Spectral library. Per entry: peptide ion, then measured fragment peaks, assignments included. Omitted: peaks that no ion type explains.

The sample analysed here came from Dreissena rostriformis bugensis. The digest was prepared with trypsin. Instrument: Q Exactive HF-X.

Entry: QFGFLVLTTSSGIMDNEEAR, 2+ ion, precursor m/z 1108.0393
1622.780 ... 55 = y15
1523.688 ... 75 = y14
1410.618 ... 100 = y13
1309.561 ... 56 = y12
1208.525 ... 37 = y11
1121.486 ... 38 = y10
1099.523 ... 17 = precursor-NH3²⁺
1034.457 ... 28 = y9
864.357 ... 33 = y7
675.348 ... 25 = b6-NH3
618.282 ... 50 = y5
593.307 ... 17 = b5
576.282 ... 47 = b5-NH3
575.296 ... 19 = b5-H2O
480.224 ... 42 = b4
465.249 ... 15 = internal FGFL
463.198 ... 55 = b4-NH3
462.214 ... 18 = b4-H2O
417.250 ... 15 = internal GFLV
352.167 ... 21 = internal FGF
333.156 ... 27 = b3
318.182 ... 19 = internal GFL
276.134 ... 20 = b2
248.140 ... 19 = a2
246.156 ... 17 = y2
175.119 ... 51 = y1
120.081 ... 53 = F immonium
101.071 ... 15 = a1
Estimated confidence: 99%

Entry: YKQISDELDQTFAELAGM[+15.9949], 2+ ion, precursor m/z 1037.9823
1668.748 ... 9 = b14
1321.632 ... 12 = b11
1220.579 ... 8 = b10
1092.515 ... 17 = b9
977.493 ... 8 = b8
864.408 ... 14 = b7
735.356 ... 10 = b6
661.322 ... 7 = b11²⁺
607.271 ... 8 = y6
533.304 ... 8 = b4
420.222 ... 16 = b3
407.196 ... 27 = y4
385.207 ... 8 = internal AELA
345.141 ... 6 = internal DQT
332.107 ... 6 = internal SDE
314.171 ... 11 = internal AEL
294.111 ... 65 = y3
292.165 ... 14 = b2
249.122 ... 9 = internal TF
245.075 ... 12 = internal DE
242.150 ... 10 = internal QI
230.114 ... 9 = y3-CH4SO
223.075 ... 100 = y2
201.086 ... 14 = internal AE
166.053 ... 76 = y1
159.076 ... 33 = y2-CH4SO
136.076 ... 26 = Y immonium
120.081 ... 29 = F immonium
102.055 ... 9 = E immonium
101.071 ... 11 = Q immonium
Estimated confidence: 99%

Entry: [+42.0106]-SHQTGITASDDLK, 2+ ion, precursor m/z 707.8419
1155.488 ... 16 = b11
1131.547 ... 25 = y11-NH3
1020.519 ... 54 = y10
919.469 ... 31 = y9
749.366 ... 48 = y7
666.322 ... 24 = b6
648.312 ... 23 = y6
577.285 ... 19 = y5
553.235 ... 21 = b5
535.228 ... 13 = b5-H2O
496.211 ... 22 = b4
395.168 ... 58 = b3
375.225 ... 13 = y3
367.174 ... 16 = a3
287.135 ... 26 = internal QTG
267.108 ... 62 = b2
266.124 ... 26 = internal HQ
260.197 ... 58 = y2
249.098 ... 54 = b2-H2O
239.114 ... 14 = a2
173.092 ... 14 = internal TA
159.077 ... 15 = internal TG
147.113 ... 68 = y1
130.086 ... 26 = y1-NH3
129.103 ... 100 = y1-H2O
110.072 ... 87 = H immonium
101.071 ... 39 = Q immonium
Estimated confidence: 99%